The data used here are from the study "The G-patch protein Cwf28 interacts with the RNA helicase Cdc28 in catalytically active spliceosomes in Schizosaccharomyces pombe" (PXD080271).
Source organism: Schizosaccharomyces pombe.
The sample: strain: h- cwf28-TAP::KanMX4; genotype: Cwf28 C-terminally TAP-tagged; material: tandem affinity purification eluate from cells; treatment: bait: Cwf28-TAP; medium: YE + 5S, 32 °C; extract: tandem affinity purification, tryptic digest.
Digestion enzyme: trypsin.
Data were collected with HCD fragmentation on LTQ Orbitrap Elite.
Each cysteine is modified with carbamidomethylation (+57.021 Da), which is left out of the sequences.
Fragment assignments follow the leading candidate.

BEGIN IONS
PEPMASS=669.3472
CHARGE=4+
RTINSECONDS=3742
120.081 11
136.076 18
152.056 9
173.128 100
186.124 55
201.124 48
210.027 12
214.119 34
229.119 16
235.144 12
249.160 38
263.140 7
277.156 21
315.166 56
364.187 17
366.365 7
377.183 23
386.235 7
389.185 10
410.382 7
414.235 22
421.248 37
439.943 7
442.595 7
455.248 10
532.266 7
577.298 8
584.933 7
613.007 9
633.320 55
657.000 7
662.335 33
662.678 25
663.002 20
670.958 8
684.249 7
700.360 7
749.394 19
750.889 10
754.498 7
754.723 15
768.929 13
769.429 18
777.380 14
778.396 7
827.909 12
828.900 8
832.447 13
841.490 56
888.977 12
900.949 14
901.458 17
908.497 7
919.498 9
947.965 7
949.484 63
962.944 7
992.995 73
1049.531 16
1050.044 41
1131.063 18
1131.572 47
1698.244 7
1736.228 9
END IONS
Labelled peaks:
m/z 749.394: y6
m/z 919.498: y8
m/z 900.949: y15 2+
m/z 949.484: y16 2+
m/z 633.320: y16 3+
m/z 992.995: y17 2+
m/z 662.335: y17 3+
m/z 1049.531: y18 2+
m/z 1131.063: y19 2+
m/z 201.124: b2
m/z 315.166: b3
m/z 414.235: b4
m/z 577.298: b5
m/z 777.380: b13-H2O 2+
m/z 173.128: a2
m/z 186.124: int NV-CO
m/z 214.119: int NV
m/z 235.144: int VY-CO
m/z 249.160: int YL-CO
m/z 263.140: int VY
m/z 277.156: int YL
m/z 364.187: int YLS
m/z 377.183: int NVY
m/z 120.081: F immonium
m/z 136.076: Y immonium
m/z 901.458: y15 2+ 13C
m/z 1131.572: y19 2+ 13C
First choice: SINVYLSPFYYHSLAGLGEYRPK
How sure: 90%
Chemical formula: C127H184N30O34; Precursor mass error: +0.2 ppm; Intensity explained: 64%; Residues the ladder does not order: S1-I2, F9-A15, G16-L17, G18-K23